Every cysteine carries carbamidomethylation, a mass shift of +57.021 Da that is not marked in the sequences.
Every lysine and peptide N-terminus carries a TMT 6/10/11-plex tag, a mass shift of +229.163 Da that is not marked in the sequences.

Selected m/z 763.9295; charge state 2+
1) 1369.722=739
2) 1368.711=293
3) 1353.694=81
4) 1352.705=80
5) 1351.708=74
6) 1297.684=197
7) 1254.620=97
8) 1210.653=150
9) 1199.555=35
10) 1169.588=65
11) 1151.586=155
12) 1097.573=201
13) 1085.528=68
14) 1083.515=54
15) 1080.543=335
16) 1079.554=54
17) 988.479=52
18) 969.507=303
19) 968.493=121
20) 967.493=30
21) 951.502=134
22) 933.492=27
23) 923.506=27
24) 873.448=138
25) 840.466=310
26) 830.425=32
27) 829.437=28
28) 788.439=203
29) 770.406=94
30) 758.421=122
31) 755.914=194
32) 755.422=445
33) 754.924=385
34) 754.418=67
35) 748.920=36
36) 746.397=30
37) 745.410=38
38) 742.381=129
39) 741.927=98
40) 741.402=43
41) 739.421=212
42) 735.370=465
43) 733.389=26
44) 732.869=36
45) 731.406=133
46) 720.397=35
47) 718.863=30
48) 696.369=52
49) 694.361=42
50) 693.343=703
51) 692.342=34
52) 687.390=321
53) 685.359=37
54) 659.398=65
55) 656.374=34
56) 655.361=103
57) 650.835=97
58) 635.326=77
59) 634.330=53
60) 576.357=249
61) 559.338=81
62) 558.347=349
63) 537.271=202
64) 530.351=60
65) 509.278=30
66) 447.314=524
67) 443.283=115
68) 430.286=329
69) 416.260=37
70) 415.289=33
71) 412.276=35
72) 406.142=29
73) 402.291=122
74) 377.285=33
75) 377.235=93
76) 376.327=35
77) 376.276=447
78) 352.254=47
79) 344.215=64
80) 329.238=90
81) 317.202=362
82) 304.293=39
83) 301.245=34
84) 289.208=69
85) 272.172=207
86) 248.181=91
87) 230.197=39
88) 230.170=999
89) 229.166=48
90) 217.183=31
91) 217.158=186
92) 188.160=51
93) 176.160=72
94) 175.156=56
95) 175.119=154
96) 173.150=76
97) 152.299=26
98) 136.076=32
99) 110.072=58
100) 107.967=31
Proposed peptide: SLQETYEAK, firm
Formula: C62[13C]8H113N13[15N]2O22; Matched intensity: 49%; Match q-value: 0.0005; Neutral mass: 1525.844 Da; Residues whose order the peaks leave open: none
Ions assigned: 136.076 -> imm Y, 230.170 -> cleaved tag, 289.208 -> a1, 317.202 -> b1, 376.276 -> y1, 402.291 -> a2, 412.276 -> b2-H2O, 430.286 -> b2, 447.314 -> y2, 530.351 -> a3, 558.347 -> b3, 576.357 -> y3, 659.398 -> a4, 687.390 -> b4, 739.421 -> y4, 754.924 -> parent-H2O^2, 755.422 -> parent-NH3^2, 788.439 -> b5, 840.466 -> y5, 923.506 -> a6, 933.492 -> b6-H2O, 951.502 -> b6, 969.507 -> y6, 1079.554 -> y7-H2O, 1080.543 -> b7, 1097.573 -> y7, 1151.586 -> b8, 1210.653 -> y8

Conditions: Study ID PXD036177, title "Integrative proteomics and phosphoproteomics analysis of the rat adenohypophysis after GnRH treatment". The biological source of the sample is Rattus norvegicus. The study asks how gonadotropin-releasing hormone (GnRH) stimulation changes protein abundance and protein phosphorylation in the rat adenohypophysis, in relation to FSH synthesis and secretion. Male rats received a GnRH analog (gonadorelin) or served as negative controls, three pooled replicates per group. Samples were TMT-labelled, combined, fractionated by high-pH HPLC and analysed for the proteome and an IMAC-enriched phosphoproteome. Recorded for this sample: material: adenohypophysis; multiplexed conditions: negative control and GnRH (gonadorelin) treated. The digesting enzyme was trypsin. Data were collected with HCD fragmentation on Q Exactive HF.